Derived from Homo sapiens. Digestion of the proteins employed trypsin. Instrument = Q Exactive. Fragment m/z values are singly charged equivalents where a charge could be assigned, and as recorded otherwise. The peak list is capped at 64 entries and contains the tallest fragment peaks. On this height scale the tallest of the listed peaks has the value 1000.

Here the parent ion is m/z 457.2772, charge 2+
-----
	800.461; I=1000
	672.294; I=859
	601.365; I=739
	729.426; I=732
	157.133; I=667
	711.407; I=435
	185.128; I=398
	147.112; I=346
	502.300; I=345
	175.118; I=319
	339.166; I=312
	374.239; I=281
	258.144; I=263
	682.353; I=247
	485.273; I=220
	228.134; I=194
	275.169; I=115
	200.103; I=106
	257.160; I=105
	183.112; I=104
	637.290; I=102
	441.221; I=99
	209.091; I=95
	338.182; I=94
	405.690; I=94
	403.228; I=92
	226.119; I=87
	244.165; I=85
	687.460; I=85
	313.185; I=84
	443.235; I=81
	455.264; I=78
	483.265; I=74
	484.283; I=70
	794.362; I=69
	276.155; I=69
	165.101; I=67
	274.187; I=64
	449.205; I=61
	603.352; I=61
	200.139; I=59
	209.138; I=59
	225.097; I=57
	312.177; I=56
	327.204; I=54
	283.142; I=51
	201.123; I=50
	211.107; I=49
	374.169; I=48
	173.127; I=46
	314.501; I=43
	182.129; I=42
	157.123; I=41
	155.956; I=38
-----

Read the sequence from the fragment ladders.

The precursor has m/z 457.2772 and charge 2+, which gives a neutral mass of 912.540 Da.

From the C-terminus, the y series, with water plus one proton (19.018) as its origin:
y1 147.112: +128.094 = K
y2 275.169: +128.057 = Q
y3 374.239: +99.070 = V
y4 502.300: +128.061 = Q
y5 601.365: +99.065 = V
y6 729.426: +128.061 = Q
y7 800.461: +71.035 = A
Subtract the last y ion from the whole peptide (MH+): 113.09 = L/I

b series, reading in from the N-terminus, initial value a proton (1.007):
b2 185.128: +184.121 = tentatively A + L/I, order unknown
b3 313.185: +128.057 = Q

So the match is LAQVQVQK, and its mass works out to 912.539 Da. Caveat: nothing in these steps tells L from I.

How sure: 99%
Assigned peaks:
- y1, 147.112
- a2, 157.133
- b2, 185.128
- AQ internal, 200.103
- QV-CO internal, 200.139
- QV internal, 228.134
- y2-H2O, 257.160
- y2-NH3, 258.144
- y2, 275.169
- b3, 313.185
- VQV internal, 327.204
- y3, 374.239
- y4-H2O, 484.283
- y4-NH3, 485.273
- y4, 502.300
- y5, 601.365
- y6, 729.426
- y7, 800.461